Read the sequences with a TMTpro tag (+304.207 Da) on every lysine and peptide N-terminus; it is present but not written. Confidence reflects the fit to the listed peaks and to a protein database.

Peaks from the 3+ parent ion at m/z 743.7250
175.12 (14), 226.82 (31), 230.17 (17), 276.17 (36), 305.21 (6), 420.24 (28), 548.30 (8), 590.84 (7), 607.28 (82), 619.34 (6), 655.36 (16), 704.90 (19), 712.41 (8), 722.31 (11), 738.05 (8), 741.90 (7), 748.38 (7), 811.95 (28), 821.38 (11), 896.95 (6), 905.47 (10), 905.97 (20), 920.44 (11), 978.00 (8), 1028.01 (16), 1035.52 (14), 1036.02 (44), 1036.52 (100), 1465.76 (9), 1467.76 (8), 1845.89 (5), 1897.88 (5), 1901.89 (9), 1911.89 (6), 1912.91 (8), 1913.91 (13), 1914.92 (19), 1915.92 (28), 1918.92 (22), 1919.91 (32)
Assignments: 175.12: y1, 276.17: y2, 607.28: y4, 722.31: y5, 821.38: y6, 920.44: y7, 905.47: y12²⁺, 420.24: b1, 548.30: b2, 619.34: b3, 748.38: b4, 590.84: b5²⁺, 655.36: b6²⁺, 704.90: b7²⁺, 811.95: b9²⁺, 896.95: y12-NH3²⁺, 738.05: parent-NH3³⁺, 305.21: cleaved tag, 905.97: y12²⁺+i
Possible sequences: {"DQAEKEVVDW[Oxidation]ETR": "medium"}

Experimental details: Digestion of the proteins employed trypsin. The spectra were recorded on Orbitrap Fusion Lumos.